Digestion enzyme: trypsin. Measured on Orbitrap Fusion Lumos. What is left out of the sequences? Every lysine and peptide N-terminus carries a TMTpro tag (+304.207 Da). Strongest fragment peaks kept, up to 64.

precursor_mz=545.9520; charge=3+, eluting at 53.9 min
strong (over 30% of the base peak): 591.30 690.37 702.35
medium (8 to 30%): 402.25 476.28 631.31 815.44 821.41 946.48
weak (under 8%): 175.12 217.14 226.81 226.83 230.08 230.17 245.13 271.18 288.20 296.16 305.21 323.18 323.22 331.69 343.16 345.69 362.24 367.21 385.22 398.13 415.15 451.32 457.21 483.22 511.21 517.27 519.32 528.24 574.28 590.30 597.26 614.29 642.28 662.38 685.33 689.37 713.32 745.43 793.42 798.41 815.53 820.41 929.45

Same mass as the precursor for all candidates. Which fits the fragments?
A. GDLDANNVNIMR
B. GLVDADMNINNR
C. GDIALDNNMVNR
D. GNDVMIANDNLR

D
Matches among the b and y ions: 2 for A, 2 for B, 2 for C and 13 for D.

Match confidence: very strong
Fragment matches: {"y1+": 175.12, "y2+": 288.20, "y3+": 402.25, "y4+": 517.27, "y5+": 631.31, "y6+": 702.35, "y7+": 815.44, "y8+": 946.48, "b1+": 362.24, "b2+": 476.28, "b3+": 591.30, "b4+": 690.37, "b5+": 821.41, "y2-NH3+": 271.18, "y3-NH3+": 385.22, "y5-NH3+": 614.29, "y6-NH3+": 685.33, "y6-NH3++": 343.16, "y7-NH3+": 798.41, "y8-NH3+": 929.45, "b3-NH3+": 574.28, "a4+": 662.38, "a5+": 793.42, "internal MI-CO": 217.14, "internal ND": 230.08, "internal MI": 245.13, "internal ANDN": 415.15, "internal NDNL": 457.21, "whole tag": 305.21}